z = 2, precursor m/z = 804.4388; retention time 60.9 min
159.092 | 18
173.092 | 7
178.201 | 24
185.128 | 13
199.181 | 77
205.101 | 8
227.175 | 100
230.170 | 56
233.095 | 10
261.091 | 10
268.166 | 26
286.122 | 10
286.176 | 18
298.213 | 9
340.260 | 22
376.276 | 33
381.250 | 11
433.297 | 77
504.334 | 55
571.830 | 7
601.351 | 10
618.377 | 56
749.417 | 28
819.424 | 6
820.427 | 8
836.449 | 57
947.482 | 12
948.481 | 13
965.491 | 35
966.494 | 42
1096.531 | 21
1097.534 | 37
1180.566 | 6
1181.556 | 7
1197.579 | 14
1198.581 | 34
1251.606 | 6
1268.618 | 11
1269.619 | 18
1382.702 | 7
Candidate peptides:
- LLLATMESMNAGK[TMT6plex] - 99%
Mods: a TMT 6/10/11-plex tag on K13
Formula: C66[13C]4H123N16[15N]O21S2
Calculated mass: 1606.8625 Da
Precursor error: +0.3 ppm
Neutral mass: 1606.863 Da
Residues whose order the peaks leave open: none
Peak assignments:
internal-AT 173.092
internal-LA 185.128
a2 199.181
internal-TM-CO 205.101
b2 227.175
intact tag 230.170
internal-TM 233.095
internal-ME 261.091
internal-LAT-H2O 268.166
internal-LAT 286.176
internal-LLA 298.213
b3 340.260
y1 376.276
y2 433.297
y3 504.334
y4-NH3 601.351
y4 618.377
y5 749.417
y6-NH3 819.424
y6 836.449
y7-H2O 947.482
y7-H2O isotope 948.481
y7 965.491
y7 isotope 966.494
y8 1096.531
y9 1197.579
y10 1268.618

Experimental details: Sample origin: Mus musculus. Experimental condition: run type: fraction series; material: liver; genotype: Hlcs floxed; time: 24 h fasted; tmt mix: eGFP-injected control and iCre-injected Hlcs liver knockout; fraction: 9. Proteolytic enzyme: trypsin. Acquired on Orbitrap Fusion Lumos with HCD.